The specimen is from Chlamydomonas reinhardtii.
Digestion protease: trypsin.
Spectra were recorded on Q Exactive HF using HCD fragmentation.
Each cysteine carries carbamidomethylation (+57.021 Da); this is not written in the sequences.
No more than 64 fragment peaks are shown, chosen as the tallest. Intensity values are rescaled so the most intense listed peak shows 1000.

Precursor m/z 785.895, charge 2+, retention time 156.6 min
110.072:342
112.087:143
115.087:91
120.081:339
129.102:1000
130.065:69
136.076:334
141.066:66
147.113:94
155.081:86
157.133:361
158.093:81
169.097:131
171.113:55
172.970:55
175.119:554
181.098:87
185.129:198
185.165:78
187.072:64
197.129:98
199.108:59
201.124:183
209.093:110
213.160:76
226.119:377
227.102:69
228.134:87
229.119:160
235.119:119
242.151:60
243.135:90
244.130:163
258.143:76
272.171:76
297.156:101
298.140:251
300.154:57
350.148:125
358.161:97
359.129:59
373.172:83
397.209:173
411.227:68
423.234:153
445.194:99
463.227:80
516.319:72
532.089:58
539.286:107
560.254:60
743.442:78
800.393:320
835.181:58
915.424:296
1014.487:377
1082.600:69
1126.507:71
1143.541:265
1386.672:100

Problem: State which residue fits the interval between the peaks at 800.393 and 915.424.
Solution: The gap is 115.031, which matches aspartate (D), residue mass 115.027.

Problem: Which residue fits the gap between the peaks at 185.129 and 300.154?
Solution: The observed gap, 115.025, agrees with the residue mass of aspartate (D), 115.027.

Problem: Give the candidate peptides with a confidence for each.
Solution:
1. LADKEVDFTETFR, probability 99%

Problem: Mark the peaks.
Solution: 175.119 y1, 423.234 y3, 800.393 y6, 915.424 y7, 1014.487 y8, 1143.541 y9, 1386.672 y11, 185.129 b2, 300.154 b3, 158.093 y1-NH3, 1126.507 y9-NH3, 411.227 b4-NH3, 539.286 b5-H2O, 157.133 a2, 373.172 int DKE, 112.087 R-NH3 immonium, 120.081 F immonium

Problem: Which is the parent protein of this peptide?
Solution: Dynein gamma chain, flagellar outer arm (ODA2, Q39575), residues 3524 to 3536 (other genes whose proteins hold it: 1).

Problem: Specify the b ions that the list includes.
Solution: b2 and b3.

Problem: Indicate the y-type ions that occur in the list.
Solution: y1, y3, y6, y7, y8, y9 and y11.